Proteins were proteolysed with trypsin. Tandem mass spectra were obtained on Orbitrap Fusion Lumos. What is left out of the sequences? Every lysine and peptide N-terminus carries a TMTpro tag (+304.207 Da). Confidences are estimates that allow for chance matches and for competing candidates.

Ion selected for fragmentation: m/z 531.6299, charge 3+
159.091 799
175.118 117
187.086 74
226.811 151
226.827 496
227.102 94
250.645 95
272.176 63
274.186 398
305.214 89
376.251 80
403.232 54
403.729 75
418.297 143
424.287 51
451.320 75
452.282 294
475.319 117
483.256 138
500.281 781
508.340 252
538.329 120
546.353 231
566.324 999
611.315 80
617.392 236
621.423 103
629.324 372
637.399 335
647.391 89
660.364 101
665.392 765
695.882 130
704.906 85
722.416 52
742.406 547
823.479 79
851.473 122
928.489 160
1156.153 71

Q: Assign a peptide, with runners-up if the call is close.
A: FNVWLEPEVR
Conf.: 0.99

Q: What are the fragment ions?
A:
159.09  Imm-W
175.12  y1
227.10  int EP
250.65  y4++
274.19  y2
305.21  whole tag
403.23  y3
424.29  a1
452.28  b1
483.26  y4-NH3
500.28  y4
538.33  a2
566.32  b2
611.32  y5-H2O
629.32  y5
637.40  a3
665.39  b3
742.41  y6
823.48  a4
851.47  b4
928.49  y7

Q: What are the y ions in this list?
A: y1, y2, y3, y4, y5, y6 and y7.

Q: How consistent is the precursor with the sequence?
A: Error -0.3 ppm vs. calculated m/z 531.6300.

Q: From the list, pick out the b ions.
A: b1, b2, b3 and b4.

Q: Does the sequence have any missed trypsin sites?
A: Missed cleavages: none.